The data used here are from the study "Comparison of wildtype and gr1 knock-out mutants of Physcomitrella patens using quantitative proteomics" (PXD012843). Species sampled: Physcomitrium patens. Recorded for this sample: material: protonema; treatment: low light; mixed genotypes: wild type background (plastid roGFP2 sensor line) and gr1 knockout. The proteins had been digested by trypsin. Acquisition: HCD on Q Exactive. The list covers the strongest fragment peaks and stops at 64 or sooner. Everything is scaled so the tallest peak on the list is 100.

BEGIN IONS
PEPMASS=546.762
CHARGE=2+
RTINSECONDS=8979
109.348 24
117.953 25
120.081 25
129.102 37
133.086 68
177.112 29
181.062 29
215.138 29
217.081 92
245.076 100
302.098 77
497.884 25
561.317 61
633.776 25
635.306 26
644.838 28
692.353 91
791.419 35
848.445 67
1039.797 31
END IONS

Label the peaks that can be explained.
561.317	y4
692.353	y5 +M
791.419	y6 +V
848.445	y7 +G
245.076	b2 +DE
302.098	b3 +G
217.081	a2

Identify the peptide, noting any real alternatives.
DEGVMSLWR
ID confidence: 0.99

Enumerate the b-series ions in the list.
b2 and b3.